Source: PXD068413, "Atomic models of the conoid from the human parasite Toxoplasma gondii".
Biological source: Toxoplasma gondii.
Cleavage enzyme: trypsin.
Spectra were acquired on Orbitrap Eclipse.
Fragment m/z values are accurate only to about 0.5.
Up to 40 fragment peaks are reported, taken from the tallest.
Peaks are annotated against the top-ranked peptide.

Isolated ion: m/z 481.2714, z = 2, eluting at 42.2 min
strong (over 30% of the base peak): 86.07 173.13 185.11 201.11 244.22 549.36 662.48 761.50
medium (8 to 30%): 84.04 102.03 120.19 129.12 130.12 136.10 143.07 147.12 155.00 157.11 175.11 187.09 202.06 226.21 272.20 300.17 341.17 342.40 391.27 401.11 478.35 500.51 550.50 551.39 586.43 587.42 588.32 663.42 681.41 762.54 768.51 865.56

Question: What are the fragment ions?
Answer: 86.07 (immonium L/I); 120.19 (immonium F); 129.12 (y1-H2O); 147.12 (y1); 173.13 (a2); 201.11 (b2); 226.21 (y2-H2O); 244.22 (y2); 272.20 (a3); 300.17 (b3); 391.27 (y3); 478.35 (y4); 549.36 (y5); 550.50 (y5 isotope); 662.48 (y6); 761.50 (y7); 762.54 (y7 isotope)

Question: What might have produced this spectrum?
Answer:
- AEVIASFPK (0.99)

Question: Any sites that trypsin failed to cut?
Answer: There are none.

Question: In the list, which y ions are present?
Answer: y1, y2, y3, y4, y5, y6 and y7.

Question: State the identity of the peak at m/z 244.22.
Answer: For m/z 244.22, the assignment is y2: the last 2 residues (PK), charge 1+.